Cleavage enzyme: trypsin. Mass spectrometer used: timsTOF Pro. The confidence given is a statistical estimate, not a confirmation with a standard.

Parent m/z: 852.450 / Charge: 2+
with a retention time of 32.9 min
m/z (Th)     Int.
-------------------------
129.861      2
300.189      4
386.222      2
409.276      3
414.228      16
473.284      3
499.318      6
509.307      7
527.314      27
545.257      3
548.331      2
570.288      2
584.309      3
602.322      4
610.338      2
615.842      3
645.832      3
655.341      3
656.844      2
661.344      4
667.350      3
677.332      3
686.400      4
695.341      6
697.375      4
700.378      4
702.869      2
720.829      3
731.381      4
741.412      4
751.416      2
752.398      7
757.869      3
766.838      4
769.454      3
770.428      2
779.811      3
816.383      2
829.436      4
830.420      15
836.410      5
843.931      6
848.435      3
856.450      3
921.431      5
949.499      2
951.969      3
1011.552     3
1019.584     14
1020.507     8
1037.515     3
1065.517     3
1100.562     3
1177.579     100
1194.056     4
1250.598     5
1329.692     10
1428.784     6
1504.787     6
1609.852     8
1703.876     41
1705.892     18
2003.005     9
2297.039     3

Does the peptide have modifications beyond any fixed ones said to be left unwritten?
No, none.

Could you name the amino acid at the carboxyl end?
R, arginine.

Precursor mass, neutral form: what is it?
1702.885 Da = 2 × (m/z − 1.00728).

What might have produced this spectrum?
SIVNIPSYVEEAQVR, probability 0.99

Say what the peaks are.
  300.189 b3
  414.228 b4
  473.284 y4
  499.318 a5
  509.307 b5-H2O
  527.314 b5
  584.309 y5-H2O
  602.322 y5
  645.832 y11^2
  702.869 y12^2
  731.381 y6
  752.398 y13^2
  830.420 y7
  843.931 precursor-NH3^2
  856.450 b8-H2O
  1177.579 y10
  1703.876 precursor